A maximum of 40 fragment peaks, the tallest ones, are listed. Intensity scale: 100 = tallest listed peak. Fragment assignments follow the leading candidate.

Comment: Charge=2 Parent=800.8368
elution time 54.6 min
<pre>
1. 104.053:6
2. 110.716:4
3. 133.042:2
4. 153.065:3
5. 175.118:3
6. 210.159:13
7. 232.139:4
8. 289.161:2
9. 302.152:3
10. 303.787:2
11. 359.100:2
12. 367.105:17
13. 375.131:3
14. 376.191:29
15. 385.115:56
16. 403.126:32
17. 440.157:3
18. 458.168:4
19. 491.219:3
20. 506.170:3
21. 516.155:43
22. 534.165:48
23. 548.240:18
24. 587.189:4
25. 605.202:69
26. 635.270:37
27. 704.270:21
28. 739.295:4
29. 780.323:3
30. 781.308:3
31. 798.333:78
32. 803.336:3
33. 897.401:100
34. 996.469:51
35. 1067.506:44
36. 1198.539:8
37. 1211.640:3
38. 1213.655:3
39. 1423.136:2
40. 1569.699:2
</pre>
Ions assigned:
m/z 175.118: y(1) +R
m/z 232.139: y(2) +G
m/z 289.161: y(3) +G
m/z 376.191: y(4) +S
m/z 491.219: y(5) +D
m/z 548.240: y(6) +G
m/z 635.270: y(7) +S
m/z 798.333: y(8) +Y
m/z 897.401: y(9) +V
m/z 996.469: y(10) +V
m/z 1067.506: y(11) +A
m/z 1198.539: y(12) +M
m/z 403.126: b(4)
m/z 534.165: b(5) +M
m/z 605.202: b(6) +A
m/z 704.270: b(7) +V
m/z 803.336: b(8) +V
m/z 780.323: y(8)-H2O
m/z 781.308: y(8)-NH3
m/z 385.115: b(4)-H2O
m/z 516.155: b(5)-H2O
m/z 587.189: b(6)-H2O
m/z 375.131: a(4)
m/z 506.170: a(5)
m/z 302.152: internal-MAV
m/z 104.053: M immonium
First choice: C[+39.9949]ASTMAVVYSGDSGGR 0.70
Precursor neutral mass: 1599.659 Da

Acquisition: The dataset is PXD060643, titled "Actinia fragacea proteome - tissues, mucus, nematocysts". Sample source (organism): Actinia fragacea. Protease: trypsin. The peptide ions were fragmented by HCD; the mass spectrometer was Q Exactive HF.